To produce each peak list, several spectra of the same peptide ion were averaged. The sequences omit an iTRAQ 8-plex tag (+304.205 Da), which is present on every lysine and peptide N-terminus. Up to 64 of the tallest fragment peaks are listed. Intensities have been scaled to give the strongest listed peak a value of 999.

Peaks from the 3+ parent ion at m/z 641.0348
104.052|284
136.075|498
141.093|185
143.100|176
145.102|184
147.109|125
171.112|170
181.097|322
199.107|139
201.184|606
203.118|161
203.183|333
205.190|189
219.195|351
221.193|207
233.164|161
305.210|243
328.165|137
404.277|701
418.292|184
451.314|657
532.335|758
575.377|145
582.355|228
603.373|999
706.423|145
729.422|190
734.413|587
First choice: VQAMPTFIFMK (0.99)
Molecular formula: C76[13C]14H145N19[15N]2O20S2; Bond coverage: 7 of 10; Protein match: Thioredoxin H3 (TRX3, Q42403); Residues: 78-88; Taxon: Arabidopsis thaliana; Order not fixed by the main ion series: P5-I8
Peak annotations: 603.373 b(3); 532.335 b(2); 404.277 b(1); 451.314 y(1); 734.413 b(4); 181.097 int(PT-H2O); 104.052 imm M; 305.210 whole tag; 582.355 y(2); 729.422 y(3); 171.112 int(PT-CO); 706.423 a(4); 575.377 a(3); 199.107 int(PT)

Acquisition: The sample originates from Arabidopsis thaliana. The fragments were produced by HCD.